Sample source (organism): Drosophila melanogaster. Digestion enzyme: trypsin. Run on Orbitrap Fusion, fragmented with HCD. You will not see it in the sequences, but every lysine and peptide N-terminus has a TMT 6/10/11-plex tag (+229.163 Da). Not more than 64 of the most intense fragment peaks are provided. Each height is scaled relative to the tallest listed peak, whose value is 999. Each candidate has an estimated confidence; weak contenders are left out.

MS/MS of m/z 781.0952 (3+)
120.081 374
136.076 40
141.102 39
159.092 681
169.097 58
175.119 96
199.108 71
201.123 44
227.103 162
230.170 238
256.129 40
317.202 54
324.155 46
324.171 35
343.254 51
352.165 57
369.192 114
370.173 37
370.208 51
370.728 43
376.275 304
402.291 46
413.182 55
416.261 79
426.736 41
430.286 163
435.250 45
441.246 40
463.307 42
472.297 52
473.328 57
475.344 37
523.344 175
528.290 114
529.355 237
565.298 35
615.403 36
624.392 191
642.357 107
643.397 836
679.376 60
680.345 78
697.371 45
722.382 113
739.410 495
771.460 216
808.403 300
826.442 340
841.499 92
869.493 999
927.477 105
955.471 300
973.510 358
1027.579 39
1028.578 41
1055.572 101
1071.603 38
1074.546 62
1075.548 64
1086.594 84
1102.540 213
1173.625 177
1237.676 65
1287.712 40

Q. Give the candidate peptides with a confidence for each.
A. SIVNPEWLSLFSPPELQR
P(correct): 0.99
Other candidates: none found

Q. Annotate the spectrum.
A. F immonium at 120.081, W immonium at 159.092, y_1 at 175.119, int(PE-CO) at 199.108, int(LS) at 201.123, int(PE) at 227.103, intact tag at 230.170, b_1 at 317.202, int(PPE) at 324.155, y_6^2 at 370.208, a_2 at 402.291, int(PEW) at 413.182, y_3 at 416.261, b_2 at 430.286, b_3 at 529.355, int(PPELQ) at 565.298, a_4 at 615.403, y_5 at 642.357, b_4 at 643.397, y_6-NH3 at 722.382, y_6 at 739.410, y_7 at 826.442, a_6 at 841.499, b_6 at 869.493, y_8 at 973.510, a_7 at 1027.579, a_7 isotope at 1028.578, b_7 at 1055.572, y_9 at 1086.594, y_10 at 1173.625, b_9-H2O at 1237.676

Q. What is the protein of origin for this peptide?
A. Ubiquitin-protein ligase E3B (NM_140022.1, Q9VSS9), residues 915 to 932 (other genes whose proteins hold it: 1).

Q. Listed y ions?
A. y1, y3, y5, y6, y7, y8, y9 and y10.

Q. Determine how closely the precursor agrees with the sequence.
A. m/z calculated: 781.0966. Resulting error: -1.8 ppm.

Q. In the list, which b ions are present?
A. b1, b2, b3, b4, b6 and b7.